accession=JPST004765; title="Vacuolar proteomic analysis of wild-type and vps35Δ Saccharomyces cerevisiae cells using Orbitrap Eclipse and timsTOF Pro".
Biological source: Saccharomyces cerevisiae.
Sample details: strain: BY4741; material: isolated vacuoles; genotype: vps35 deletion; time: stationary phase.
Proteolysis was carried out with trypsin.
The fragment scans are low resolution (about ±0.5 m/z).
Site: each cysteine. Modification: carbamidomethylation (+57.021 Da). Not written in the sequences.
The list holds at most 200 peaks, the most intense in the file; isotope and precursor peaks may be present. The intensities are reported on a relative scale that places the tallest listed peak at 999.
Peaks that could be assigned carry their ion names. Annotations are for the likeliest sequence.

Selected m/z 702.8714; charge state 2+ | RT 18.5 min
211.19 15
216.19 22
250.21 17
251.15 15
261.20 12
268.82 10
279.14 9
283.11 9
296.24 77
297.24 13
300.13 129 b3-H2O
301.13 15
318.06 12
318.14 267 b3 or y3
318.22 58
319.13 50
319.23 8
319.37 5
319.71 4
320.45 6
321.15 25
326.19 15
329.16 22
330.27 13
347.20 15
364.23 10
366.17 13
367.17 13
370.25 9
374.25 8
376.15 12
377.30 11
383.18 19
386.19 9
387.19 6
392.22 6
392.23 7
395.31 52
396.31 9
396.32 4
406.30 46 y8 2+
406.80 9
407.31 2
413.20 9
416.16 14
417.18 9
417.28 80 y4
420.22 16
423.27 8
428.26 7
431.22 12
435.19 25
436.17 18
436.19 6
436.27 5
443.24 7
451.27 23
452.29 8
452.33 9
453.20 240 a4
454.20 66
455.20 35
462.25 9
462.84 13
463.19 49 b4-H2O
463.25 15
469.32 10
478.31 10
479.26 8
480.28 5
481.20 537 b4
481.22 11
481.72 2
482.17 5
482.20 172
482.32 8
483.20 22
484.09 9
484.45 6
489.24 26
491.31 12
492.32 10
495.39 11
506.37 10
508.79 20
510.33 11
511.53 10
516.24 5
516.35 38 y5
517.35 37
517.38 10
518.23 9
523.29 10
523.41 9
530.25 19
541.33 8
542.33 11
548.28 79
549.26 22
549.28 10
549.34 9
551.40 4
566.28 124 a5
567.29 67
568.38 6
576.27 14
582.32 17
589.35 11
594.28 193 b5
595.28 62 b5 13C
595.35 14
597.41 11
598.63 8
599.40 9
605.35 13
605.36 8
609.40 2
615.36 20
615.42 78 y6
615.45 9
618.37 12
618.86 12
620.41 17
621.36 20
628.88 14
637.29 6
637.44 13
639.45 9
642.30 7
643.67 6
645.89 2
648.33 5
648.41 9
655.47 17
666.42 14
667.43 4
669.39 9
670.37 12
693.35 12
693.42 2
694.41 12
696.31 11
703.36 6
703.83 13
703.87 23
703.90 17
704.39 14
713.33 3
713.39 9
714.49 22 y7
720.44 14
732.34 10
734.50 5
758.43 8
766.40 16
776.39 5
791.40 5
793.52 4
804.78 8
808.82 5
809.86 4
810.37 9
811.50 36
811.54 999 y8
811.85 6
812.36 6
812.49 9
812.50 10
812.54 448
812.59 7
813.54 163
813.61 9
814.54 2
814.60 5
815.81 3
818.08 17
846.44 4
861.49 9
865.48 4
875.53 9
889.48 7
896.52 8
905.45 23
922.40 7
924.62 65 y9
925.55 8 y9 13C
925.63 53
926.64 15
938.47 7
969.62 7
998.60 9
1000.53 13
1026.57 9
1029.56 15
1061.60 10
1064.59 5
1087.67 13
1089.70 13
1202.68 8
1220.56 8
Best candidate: DSDYIPVVVVGNK (near certain, 99%)
Error: -1.0 ppm
Cleavages seen: 6 of 12
Taxon: Saccharomyces cerevisiae
Precursor neutral mass: 1403.728 Da
Order taken from the database: D1-Y4, V10-K13